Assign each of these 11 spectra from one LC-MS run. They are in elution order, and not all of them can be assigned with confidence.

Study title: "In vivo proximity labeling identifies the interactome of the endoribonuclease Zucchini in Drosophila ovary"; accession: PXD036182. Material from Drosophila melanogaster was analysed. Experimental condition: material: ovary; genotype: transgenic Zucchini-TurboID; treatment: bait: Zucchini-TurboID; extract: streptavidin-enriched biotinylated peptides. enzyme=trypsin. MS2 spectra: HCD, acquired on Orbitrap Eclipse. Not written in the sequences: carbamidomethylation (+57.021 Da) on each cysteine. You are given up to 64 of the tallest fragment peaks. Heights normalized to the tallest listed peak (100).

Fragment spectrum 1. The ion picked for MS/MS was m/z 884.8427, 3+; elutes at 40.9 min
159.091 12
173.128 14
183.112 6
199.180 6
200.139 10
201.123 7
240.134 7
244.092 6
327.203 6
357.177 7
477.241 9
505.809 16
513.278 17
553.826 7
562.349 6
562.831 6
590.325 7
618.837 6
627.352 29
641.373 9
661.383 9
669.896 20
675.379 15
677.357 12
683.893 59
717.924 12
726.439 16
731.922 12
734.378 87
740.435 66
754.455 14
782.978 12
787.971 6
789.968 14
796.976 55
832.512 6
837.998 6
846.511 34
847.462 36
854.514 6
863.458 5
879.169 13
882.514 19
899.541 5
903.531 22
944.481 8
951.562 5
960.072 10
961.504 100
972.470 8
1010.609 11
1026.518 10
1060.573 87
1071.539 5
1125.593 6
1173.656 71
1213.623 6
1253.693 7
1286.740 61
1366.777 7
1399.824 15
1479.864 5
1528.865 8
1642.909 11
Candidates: {"GARVEKLQKNEILLVNIGSLSTGGR": "99%"}
Fragment assignments: int(SL-CO) = 173.128 | int(SL-H2O) = 183.112 | int(SL) = 201.123 | int(NE) = 244.092 | int(LVN) = 327.203 | int(NEI) = 357.177 | y5 = 477.241 | b9++ = 505.809 | b5 = 513.278 | b10-H2O++ = 553.826 | b10++ = 562.831 | y6 = 590.325 | b11-NH3++ = 618.837 | b11++ = 627.352 | b6 = 641.373 | b12-NH3++ = 675.379 | y7 = 677.357 | b12++ = 683.893 | b13-NH3++ = 731.922 | y8 = 734.378 | b13++ = 740.435 | b7 = 754.455 | b14-H2O++ = 787.971 | b14++ = 796.976 | b15-NH3++ = 837.998 | b15++ = 846.511 | y9 = 847.462 | a8 = 854.514 | precursor-NH3+++ = 879.169 | b8 = 882.514 | b16++ = 903.531 | y10-NH3 = 944.481 | b17-NH3++ = 951.562 | b17++ = 960.072 | y10 = 961.504 | b9 = 1010.609 | y11 = 1060.573 | y12 = 1173.656 | b11 = 1253.693 | y13 = 1286.740 | b12 = 1366.777 | y14 = 1399.824 | b13 = 1479.864 | y15 = 1528.865 | y16 = 1642.909

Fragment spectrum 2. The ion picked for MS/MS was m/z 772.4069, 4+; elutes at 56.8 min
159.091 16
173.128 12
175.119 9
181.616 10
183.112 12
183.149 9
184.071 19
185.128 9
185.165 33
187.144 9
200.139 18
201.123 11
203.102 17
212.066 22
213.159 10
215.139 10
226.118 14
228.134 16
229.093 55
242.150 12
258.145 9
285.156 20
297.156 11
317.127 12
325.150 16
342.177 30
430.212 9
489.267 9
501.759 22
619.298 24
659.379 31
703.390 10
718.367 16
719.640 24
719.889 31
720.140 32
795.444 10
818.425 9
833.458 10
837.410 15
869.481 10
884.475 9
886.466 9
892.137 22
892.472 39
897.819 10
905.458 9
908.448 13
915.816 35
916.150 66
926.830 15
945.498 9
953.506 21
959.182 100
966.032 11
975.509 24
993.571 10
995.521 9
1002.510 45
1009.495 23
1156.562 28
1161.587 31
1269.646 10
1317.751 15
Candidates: {"NNLAGAEDLFVRKFNKLFTAGQYAEAAK": "90%"}
Fragment assignments: y2-H2O = 200.139 | y2-NH3 = 201.123 | b2-NH3 = 212.066 | b2 = 229.093 | int(LAG) = 242.150 | b3-NH3 = 325.150 | b3 = 342.177 | y5 = 489.267 | y8 = 837.410 | y24+++ = 892.137 | y24+++ M+1 = 892.472 | y9 = 908.448 | y25+++ = 915.816 | y25+++ M+1 = 916.150 | y26+++ = 953.506 | b17++ = 966.032 | y10 = 1009.495 | y11 = 1156.562 | y12 = 1269.646

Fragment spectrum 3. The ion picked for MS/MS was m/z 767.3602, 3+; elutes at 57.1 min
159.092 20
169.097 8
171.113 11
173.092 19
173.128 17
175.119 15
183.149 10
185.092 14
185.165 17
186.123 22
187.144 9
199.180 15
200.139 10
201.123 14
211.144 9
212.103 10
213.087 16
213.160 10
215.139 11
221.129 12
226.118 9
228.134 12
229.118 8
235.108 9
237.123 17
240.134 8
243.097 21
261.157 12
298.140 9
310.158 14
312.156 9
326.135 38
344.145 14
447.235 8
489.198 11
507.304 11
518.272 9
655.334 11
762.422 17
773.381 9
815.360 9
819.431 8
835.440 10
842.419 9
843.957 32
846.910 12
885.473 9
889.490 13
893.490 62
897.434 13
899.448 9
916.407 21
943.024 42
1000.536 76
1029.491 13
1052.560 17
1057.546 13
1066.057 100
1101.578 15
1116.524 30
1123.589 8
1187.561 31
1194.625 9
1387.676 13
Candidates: {"[Acetyl]-AETYTFGTSLASITCHAWNK": "99%"}
Fragment assignments: immonium W = 159.092 | b2 = 243.097 | y2 = 261.157 | b3-H2O = 326.135 | b3 = 344.145 | y3 = 447.235 | b4-H2O = 489.198 | y4 = 518.272 | y5 = 655.334 | y14++ = 773.381 | y6 = 815.360 | y15++ = 846.910 | y16++ = 897.434 | y7 = 916.407 | y8 = 1029.491 | y9 = 1116.524 | y10 = 1187.561 | y12 = 1387.676

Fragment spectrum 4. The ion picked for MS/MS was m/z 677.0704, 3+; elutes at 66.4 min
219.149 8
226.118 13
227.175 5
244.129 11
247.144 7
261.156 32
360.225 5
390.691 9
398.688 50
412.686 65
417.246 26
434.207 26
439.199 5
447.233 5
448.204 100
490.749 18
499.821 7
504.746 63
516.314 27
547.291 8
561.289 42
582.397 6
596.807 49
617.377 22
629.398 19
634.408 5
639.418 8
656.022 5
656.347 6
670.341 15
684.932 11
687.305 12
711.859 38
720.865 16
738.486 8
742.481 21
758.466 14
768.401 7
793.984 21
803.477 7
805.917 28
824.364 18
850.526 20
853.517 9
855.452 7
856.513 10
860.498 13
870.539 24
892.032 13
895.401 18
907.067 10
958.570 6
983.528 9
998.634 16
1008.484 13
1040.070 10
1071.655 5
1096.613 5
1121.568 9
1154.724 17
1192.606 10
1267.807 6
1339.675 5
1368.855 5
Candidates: {"VFAPARISITLGSVPFVVR": "90%"}
Fragment assignments: a2 = 219.149 | b2 = 247.144 | y5 = 617.377 | y7 = 803.477 | y16++ = 856.513 | y8 = 860.498 | y17++ = 892.032

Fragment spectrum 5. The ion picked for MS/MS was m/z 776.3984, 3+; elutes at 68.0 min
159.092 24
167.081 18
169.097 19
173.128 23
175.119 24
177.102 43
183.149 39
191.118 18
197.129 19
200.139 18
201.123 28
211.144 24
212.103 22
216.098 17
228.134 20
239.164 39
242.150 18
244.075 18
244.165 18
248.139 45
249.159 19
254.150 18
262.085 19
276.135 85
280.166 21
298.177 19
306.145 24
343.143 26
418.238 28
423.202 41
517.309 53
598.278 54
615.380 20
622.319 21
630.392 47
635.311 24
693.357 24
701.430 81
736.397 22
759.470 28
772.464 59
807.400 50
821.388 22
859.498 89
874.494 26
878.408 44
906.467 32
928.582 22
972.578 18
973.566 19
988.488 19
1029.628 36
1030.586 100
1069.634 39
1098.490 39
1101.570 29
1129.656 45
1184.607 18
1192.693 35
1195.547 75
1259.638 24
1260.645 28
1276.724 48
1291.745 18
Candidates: {"YIFNVVVPSLPGYGWSQGTSR": "90%"}
Fragment assignments: immonium W = 159.092 | y1 = 175.119 | a2 = 249.159 | y11++ = 598.278 | y6 = 635.311 | b6 = 736.397 | y7 = 821.388 | y8 = 878.408 | y10 = 1098.490 | y11 = 1195.547

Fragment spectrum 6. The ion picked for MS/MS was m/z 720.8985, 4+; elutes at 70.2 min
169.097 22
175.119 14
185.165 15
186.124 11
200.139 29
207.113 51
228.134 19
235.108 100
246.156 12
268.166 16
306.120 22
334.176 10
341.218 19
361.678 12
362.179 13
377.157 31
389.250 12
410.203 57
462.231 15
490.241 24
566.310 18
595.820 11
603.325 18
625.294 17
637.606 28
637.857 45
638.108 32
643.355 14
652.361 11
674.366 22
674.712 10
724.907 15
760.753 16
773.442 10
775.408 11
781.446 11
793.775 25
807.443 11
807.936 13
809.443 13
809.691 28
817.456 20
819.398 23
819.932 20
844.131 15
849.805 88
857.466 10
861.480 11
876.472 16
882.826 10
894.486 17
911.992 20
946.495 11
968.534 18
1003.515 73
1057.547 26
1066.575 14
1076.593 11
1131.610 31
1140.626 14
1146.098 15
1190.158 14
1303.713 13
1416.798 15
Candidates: {"YAVPAVQGFFRSISLIKGNSLQDTLR": "90%"}
Fragment assignments: y1 = 175.119 | y3-H2O++ = 186.124 | a2 = 207.113 | b2 = 235.108 | int(AVP) = 268.166 | b3 = 334.176 | y3 = 389.250 | y10++ = 566.310 | y23++++ = 637.606 | y23++++ M+1 = 637.857 | y23++++ M+2 = 638.108 | y20+++ = 760.753 | y21+++ = 793.775 | y22+++ = 817.456 | y23+++ = 849.805 | y24+++ = 882.826 | y8 = 946.495 | y9 = 1003.515 | y19++ = 1076.593 | y10 = 1131.610 | y20++ = 1140.626 | y21++ = 1190.158

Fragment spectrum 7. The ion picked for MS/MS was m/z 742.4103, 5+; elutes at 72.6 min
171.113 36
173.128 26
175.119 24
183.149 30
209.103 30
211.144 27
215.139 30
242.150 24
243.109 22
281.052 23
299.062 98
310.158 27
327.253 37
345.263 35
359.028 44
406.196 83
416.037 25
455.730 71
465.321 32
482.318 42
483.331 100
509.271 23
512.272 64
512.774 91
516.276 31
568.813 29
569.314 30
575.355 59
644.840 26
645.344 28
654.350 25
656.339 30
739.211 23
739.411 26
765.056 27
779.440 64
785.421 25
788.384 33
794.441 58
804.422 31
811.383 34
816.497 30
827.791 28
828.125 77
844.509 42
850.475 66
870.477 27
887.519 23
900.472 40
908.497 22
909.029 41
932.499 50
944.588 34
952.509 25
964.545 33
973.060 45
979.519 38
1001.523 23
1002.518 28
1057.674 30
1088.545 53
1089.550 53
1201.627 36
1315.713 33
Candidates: {"HADGEEGTSLAKQKVLVQEAAEFLVLKQIPAFIK": "60%", "another sequence or form": "40%"}
Fragment assignments: b2 = 209.103 | y5 = 575.355 | y7 = 816.497 | y15++ = 844.509 | y16++ = 909.029 | y8 = 944.588 | y17-NH3++ = 964.545 | y17++ = 973.060 | y9 = 1057.674

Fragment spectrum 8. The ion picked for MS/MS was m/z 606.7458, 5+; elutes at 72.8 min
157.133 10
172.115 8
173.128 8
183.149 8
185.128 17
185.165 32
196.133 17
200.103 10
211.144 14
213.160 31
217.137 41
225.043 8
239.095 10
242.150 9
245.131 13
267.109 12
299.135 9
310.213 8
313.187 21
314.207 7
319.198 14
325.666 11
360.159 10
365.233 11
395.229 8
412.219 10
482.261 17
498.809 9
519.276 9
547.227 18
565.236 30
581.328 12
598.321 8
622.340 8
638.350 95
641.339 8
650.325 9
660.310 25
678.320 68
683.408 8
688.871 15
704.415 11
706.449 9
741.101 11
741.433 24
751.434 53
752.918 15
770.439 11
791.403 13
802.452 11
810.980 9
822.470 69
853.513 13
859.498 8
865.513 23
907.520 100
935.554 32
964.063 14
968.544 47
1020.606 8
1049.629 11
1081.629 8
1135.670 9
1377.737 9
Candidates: {"EHPSNILQALLPLVKPSRPVVVFSTCK": "90%"}
Fragment assignments: b2 = 267.109 | int(PSN) = 299.135 | int(PLV) = 310.213 | int(LQA) = 313.187 | int(PSNI) = 412.219 | b5-H2O = 547.227 | b5 = 565.236 | a6 = 650.325 | b6-H2O = 660.310 | b6 = 678.320 | y12++ = 688.871 | y19+++ = 704.415 | y13++ = 752.918 | b7 = 791.403 | y14++ = 802.452 | y16++ = 907.520 | y17++ = 964.063 | y18++ = 1020.606
Likely interfering peptide: VLTAAGGLSLLALGVYTAK [z=3] - b2 = 213.160 | b3 = 314.207 | y3 = 319.198 | y4 = 482.261 | y5 = 581.328 | y6 = 638.350 | b8 = 683.408 | y7 = 751.434 | b9 = 770.439 | y8 = 822.470 | y9 = 935.554 | y11 = 1135.670

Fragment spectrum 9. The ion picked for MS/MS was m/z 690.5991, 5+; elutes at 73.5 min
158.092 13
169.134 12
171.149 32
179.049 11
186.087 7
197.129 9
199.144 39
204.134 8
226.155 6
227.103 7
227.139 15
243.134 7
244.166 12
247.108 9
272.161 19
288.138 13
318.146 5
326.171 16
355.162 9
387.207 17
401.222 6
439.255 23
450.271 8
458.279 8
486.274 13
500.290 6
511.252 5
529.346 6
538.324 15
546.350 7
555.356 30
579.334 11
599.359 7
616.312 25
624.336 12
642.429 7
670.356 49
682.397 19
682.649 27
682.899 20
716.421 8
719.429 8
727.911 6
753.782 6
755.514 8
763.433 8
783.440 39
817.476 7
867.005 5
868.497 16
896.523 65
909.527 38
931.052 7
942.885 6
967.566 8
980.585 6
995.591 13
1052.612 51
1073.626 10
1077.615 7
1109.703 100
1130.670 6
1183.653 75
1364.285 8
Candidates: {"NAPVELVPEQLLWVKVLSKEVETKTLTVSAK": "90%"}
Fragment assignments: a2 = 158.092 | b2 = 186.087 | b5 = 511.252 | b6 = 624.336 | y7 = 719.429 | y20+++ = 753.782 | y15++ = 817.476 | y16++ = 867.005 | y24+++ = 909.527 | y17++ = 931.052 | y18++ = 980.585 | y19++ = 1073.626 | y10 = 1077.615
Likely interfering peptide: VVMGVILGYFVGK [z=2] - b2 = 199.144 | y2 = 204.134 | b4 = 387.207 | y4 = 450.271 | b5 = 486.274 | b6 = 599.359 | y6 = 670.356 | y7 = 783.440 | y8 = 896.523 | y9 = 995.591 | y10 = 1052.612 | y11 = 1183.653

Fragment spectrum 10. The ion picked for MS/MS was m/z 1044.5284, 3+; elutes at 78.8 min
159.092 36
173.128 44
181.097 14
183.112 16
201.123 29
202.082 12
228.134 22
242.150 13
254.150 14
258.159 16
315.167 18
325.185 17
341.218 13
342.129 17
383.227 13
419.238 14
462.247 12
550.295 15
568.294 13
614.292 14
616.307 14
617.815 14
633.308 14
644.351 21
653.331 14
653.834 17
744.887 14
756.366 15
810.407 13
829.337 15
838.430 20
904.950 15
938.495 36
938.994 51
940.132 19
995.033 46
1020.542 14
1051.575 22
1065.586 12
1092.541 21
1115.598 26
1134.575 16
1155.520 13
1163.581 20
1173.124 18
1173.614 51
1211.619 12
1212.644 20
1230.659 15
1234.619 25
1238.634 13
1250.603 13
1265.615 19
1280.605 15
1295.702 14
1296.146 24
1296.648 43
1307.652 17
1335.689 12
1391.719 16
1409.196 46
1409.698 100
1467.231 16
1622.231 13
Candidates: {"SLNPEDMDQLISISGMVIRSSNVIPEMR": "90%"}
Fragment assignments: a2 = 173.128 | b2-H2O = 183.112 | b2 = 201.123 | b3 = 315.167 | int(LNP) = 325.185 | int(PED) = 342.129 | y15++ = 838.430 | y17++ = 938.495 | y17++ M+1 = 938.994 | y18++ = 995.033 | y19++ = 1051.575 | y20++ = 1115.598 | y21++ = 1173.124 | y22++ = 1238.634 | y23++ = 1296.146 | y23++ M+1 = 1296.648 | y25++ = 1409.196 | y25++ M+1 = 1409.698

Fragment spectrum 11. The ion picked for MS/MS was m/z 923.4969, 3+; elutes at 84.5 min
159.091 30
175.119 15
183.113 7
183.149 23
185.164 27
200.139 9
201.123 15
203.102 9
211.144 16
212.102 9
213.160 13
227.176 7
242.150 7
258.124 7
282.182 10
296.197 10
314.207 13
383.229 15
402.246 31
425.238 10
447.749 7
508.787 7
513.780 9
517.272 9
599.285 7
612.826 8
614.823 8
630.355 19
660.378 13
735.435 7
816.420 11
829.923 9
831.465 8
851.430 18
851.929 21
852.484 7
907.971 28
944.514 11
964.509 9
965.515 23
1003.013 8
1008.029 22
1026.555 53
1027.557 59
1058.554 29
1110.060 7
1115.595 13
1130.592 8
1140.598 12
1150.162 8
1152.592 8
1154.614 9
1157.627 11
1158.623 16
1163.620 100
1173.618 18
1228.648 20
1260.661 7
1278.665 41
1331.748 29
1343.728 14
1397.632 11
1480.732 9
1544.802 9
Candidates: {"IVTEPLTSLLSASIDAYVSQRFTTR": "90%"}
Fragment assignments: y1 = 175.119 | a2 = 185.164 | b2 = 213.160 | b3-H2O = 296.197 | b3 = 314.207 | b4-H2O = 425.238 | y10++ = 614.823 | y15++ = 851.430 | y15++ M+1 = 851.929 | y16++ = 907.971 | y17++ = 964.509 | y18++ = 1008.029 | y19++ = 1058.554 | y21-H2O++ = 1154.614 | y21++ = 1163.620 | y10 = 1228.648 | y23++ = 1278.665